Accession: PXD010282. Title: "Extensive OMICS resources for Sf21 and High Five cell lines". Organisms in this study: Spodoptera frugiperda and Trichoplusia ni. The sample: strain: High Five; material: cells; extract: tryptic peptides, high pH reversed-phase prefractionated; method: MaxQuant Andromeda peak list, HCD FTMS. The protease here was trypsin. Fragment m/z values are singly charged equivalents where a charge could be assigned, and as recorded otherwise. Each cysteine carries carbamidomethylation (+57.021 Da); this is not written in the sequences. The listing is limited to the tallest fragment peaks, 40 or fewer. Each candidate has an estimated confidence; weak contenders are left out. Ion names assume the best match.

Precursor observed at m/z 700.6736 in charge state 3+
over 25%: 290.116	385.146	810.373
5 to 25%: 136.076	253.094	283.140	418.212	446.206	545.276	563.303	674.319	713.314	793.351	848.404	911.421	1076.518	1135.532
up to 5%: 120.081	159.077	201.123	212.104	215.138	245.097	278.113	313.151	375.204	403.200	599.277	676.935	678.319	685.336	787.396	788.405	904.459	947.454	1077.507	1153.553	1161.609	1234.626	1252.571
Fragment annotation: 385.15 [y3 +HDN], 599.28 [y5 +TL], 713.31 [y6 +N], 810.37 [y7 +P], 911.42 [y8 +T], 1153.55 [y10 +EL], 159.08 [b2 +TG], 290.12 [b3 +M], 403.20 [b4 +L], 685.34 [b7 +PAN], 848.40 [b8 +Y], 947.45 [b9 +V], 1076.52 [b10 +E], 793.35 [y7-NH3], 1135.53 [y10-H2O], 1234.63 [y11-H2O], 375.20 [a4], 212.10 [internal PN], 215.14 [internal LT], 253.09 [internal HD], 278.11 [internal NY], 283.14 [internal PAN], 313.15 [internal TPN], 446.21 [internal PANY], 678.32 [internal PNTLHD], 136.08 [imm Y]
Peptide call: TGMLPANYVELTPNTLHDN 99%
Elemental formula: C91H142N24O31S
Calculated monoisotopic mass: 2098.9994 Da
Precursor error: -0.2 ppm
Share of listed intensity explained: 82%
Backbone bonds with an ion: 12 of 18
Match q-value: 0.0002
From protein: LIM and SH3 domain protein Lasp (LOC113500321, A0A7E5W8R7)
Residues: 410-428
Protein's organism: Trichoplusia ni